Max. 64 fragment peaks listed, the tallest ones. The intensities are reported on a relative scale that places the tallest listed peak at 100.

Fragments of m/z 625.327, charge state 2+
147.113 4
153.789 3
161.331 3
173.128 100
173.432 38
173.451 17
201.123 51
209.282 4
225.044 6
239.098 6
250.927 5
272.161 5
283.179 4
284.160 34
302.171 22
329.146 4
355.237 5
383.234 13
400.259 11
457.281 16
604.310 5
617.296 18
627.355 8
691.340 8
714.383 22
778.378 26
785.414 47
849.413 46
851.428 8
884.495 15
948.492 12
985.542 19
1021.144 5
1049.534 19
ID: SITVASSM(+15.99)GPGVK, confident, 99%
Explained intensity: 72%
Bond coverage: 9 of 12
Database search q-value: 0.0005
Organism: Clostridioides difficile
Precursor neutral mass: 1248.639 Da
Peak identities:
y1: 147.113
y4: 400.259
y5: 457.281
y6: 604.310
y7: 691.340
y8: 778.378
y9: 849.413
y10: 948.492
y11: 1049.534
b2: 201.123
b3: 302.171
y8-CH4SO: 714.383
y9-CH4SO: 785.414
b3-H2O: 284.160
b4-H2O: 383.234
a2: 173.128
internal-TVA: 272.161

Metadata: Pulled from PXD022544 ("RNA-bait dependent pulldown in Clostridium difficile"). The sample is from Clostridioides difficile 630. Sample details: strain: 630; material: cell lysate; extract: RNA-bait pull-down eluate (streptavidin beads). Enzyme: trypsin. Instrument: Orbitrap Fusion; fragmentation: HCD.